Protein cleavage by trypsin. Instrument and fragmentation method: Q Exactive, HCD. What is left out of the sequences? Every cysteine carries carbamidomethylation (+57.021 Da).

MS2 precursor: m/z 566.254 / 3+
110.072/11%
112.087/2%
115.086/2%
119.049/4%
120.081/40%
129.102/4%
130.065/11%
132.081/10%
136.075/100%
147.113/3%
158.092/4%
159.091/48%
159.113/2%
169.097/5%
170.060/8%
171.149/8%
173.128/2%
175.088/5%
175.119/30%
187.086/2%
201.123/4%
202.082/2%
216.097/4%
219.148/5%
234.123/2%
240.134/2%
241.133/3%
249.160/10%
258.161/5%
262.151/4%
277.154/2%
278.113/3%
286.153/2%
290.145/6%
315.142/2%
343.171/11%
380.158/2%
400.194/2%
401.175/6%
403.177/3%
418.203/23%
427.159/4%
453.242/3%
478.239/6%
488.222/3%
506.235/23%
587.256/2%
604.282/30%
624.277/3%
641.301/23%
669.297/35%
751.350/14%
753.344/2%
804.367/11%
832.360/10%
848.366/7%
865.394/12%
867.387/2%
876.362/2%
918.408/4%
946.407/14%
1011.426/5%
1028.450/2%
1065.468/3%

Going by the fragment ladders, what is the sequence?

For the precursor at m/z 566.254 in charge state 3+, the neutral mass is 1695.740 Da.

Stepping through the y ions from the C-terminus, beginning from water plus a proton (19.018):
y1 175.119: +156.101 = R
y2 290.145: +115.026 = D
y3 418.203: +128.058 = Q
y4 604.282: +186.079 = W
y5 751.350: +147.068 = F
y6 865.394: +114.044 = N
y7 1028.450: +163.056 = Y
Last y ion to whole peptide (MH+): 668.30 = a gap of unknown composition

For the b series, read from the N-terminus and start from a proton (1.007):
b ion 343.171: +342.164 = a gap that may be R + W (this step gives no order)
b ion 506.235: +163.064 = Y
b ion 669.297: +163.062 = Y
b ion 832.360: +163.063 = Y
b ion 946.407: +114.047 = N

Result: [gap 342.164]YYYNFWQDR, incomplete where a mass is shown.

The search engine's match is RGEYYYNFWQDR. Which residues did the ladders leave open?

342.164 Da is RGE, whose residues add up to 342.165.
Calculated mass 1695.743 Da; observed 1695.740 Da.

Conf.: 99%
Explained peaks: {"imm R-17": 112.087, "imm F": 120.081, "imm Y": 136.075, "y1-17": 158.092, "imm W": 159.091, "y1": 175.119, "int YN": 278.113, "y2": 290.145, "int WQ": 315.142, "b3": 343.171, "y3-18": 400.194, "y3-17": 401.175, "y3": 418.203, "a4": 478.239, "b4-18": 488.222, "b4": 506.235, "y4-17": 587.256, "y4": 604.282, "a5": 641.301, "b5": 669.297, "y5": 751.350, "a6": 804.367, "b6": 832.360, "y6-17": 848.366, "y6": 865.394, "a7": 918.408, "b7": 946.407, "y7-17": 1011.426, "y7": 1028.450}